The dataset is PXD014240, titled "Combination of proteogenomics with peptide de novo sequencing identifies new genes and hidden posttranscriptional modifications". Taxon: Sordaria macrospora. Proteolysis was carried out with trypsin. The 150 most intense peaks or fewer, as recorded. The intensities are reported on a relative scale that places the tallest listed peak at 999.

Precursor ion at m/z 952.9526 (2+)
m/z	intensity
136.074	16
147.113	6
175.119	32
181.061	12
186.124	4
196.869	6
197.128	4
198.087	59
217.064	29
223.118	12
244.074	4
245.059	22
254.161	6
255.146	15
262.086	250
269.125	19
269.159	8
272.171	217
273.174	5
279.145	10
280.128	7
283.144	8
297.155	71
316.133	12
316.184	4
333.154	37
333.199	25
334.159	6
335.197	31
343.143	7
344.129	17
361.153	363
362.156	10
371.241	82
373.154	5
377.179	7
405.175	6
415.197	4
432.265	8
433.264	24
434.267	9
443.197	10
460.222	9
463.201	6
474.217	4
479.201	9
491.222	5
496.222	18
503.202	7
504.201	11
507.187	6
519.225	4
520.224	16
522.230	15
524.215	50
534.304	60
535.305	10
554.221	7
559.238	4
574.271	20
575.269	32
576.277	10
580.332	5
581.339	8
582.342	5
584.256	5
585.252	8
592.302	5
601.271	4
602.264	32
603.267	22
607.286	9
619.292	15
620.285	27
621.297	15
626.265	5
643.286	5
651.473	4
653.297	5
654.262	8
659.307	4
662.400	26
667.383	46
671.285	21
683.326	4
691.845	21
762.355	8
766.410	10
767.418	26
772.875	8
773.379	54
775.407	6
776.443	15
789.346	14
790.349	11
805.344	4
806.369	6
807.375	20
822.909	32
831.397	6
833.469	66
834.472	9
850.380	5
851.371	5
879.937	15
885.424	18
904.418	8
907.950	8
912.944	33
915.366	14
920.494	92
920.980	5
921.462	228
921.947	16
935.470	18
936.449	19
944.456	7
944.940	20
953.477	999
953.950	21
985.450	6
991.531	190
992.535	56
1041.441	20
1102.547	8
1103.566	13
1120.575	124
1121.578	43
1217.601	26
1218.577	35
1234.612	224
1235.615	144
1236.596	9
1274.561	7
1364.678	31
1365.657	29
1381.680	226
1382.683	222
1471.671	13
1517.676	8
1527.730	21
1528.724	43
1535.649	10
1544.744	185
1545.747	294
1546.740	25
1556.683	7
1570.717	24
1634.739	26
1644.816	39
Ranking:
  M[Oxidation]NVYFNEASGNKYVPR (99%)
Mods: oxidation on M1
Error: +1.0 ppm
Cleavages seen: 14 of 15
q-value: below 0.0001
Species: Sordaria macrospora
Observed mass: 1903.891 Da
Annotation: 175.119 -> y1, 272.171 -> y2, 371.241 -> y3, 534.304 -> y4, 662.400 -> y5, 776.443 -> y6, 833.469 -> y7, 920.494 -> y8, 991.531 -> y9, 1120.575 -> y10, 1234.612 -> y11, 1381.680 -> y12, 1544.744 -> y13, 772.875 -> y13++, 262.086 -> b2, 361.153 -> b3, 524.215 -> b4, 671.285 -> b5, 254.161 -> y2-H2O, 255.146 -> y2-NH3, 1102.547 -> y10-H2O, 1217.601 -> y11-NH3, 1364.678 -> y12-NH3, 1527.730 -> y13-NH3, 198.087 -> b2-CH4SO, 244.074 -> b2-H2O, 245.059 -> b2-NH3, 297.155 -> b3-CH4SO, 343.143 -> b3-H2O, 344.129 -> b3-NH3, 460.222 -> b4-CH4SO, 507.187 -> b4-NH3, 607.286 -> b5-CH4SO, 654.262 -> b5-NH3, 333.154 -> a3, 496.222 -> a4, 643.286 -> a5, 197.128 -> internal VP, 377.179 -> internal NVY, 554.221 -> internal YFNE, 136.074 -> Y immonium, 273.174 -> y2 isotope, 334.159 -> a3 isotope, 362.156 -> b3 isotope, 535.305 -> y4 isotope, 834.472 -> y7 isotope, 992.535 -> y9 isotope, 1121.578 -> y10 isotope, 1235.615 -> y11 isotope, 1382.683 -> y12 isotope, 1545.747 -> y13 isotope, 1546.740 -> y13 2nd isotope